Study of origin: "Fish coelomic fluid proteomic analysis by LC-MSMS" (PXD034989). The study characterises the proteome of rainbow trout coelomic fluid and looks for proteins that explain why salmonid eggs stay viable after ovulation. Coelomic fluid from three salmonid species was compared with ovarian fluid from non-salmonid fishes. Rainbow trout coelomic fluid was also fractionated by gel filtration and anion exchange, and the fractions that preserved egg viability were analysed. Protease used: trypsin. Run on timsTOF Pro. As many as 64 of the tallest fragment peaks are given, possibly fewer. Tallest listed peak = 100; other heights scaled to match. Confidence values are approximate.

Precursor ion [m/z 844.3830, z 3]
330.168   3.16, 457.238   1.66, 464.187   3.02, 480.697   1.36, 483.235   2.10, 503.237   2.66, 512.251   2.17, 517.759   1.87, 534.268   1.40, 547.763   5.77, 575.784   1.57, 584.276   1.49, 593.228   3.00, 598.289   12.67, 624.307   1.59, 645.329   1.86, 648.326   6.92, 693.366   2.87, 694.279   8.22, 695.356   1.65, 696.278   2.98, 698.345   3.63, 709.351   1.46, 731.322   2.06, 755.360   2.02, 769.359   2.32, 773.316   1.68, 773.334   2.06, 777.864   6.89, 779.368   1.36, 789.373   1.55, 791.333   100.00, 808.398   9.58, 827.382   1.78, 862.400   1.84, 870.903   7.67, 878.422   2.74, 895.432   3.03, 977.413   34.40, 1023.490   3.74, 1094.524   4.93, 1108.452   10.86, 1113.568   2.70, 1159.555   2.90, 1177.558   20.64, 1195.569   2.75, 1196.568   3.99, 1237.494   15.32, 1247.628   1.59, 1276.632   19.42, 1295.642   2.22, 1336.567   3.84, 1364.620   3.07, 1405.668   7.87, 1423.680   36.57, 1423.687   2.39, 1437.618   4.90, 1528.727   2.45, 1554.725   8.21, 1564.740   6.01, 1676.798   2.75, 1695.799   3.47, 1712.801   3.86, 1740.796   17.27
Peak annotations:
464.187 y(3)+ +C[Carbamidomethyl]ER
593.228 y(4)+ +E
694.279 y(5)+ +T
791.333 y(6)+ +P
977.413 y(7)+ +W
1108.452 y(8)+ +M
1237.494 y(9)+ +E
1336.567 y(10)+ +V
1437.618 y(11)+ +T
483.235 b(3)+ +YRY
693.366 b(5)+ +PL
808.398 b(6)+ +D
895.432 b(7)+ +S
1023.490 b(8)+ +Q
512.251 b(8)++
1094.524 b(9)+ +A
547.763 b(9)++
1195.569 b(10)+ +T
598.289 b(10)++
1423.687 b(12)+ +VE
1554.725 b(13)+ +M
777.864 b(13)++
1740.796 b(14)+ +W
870.903 b(14)++
773.316 y(6)-H2O+
480.697 y(7)-NH3++
503.237 b(8)-H2O++
1177.558 b(10)-H2O+
1276.632 b(11)-H2O+
1405.668 b(12)-H2O+
769.359 b(13)-NH3++
862.400 b(14)-NH3++
1712.801 a(14)+
1196.568 b(10)+ iso1
Rank 1: YRYPLDSQATVEMWPTEC[Carbamidomethyl]ER, probability 0.99
Modified residues: carbamidomethylation on C18
Elemental formula: C110H163N29O36S2
Calculated mass: 2530.1257 Da
Precursor error: +0.6 ppm
Matched intensity: 76%
Bond coverage: 14 of 19
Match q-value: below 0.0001
Observed mass: 2530.127 Da
Stretches of unproven order: Y1-Y3, P4-L5, C18-R20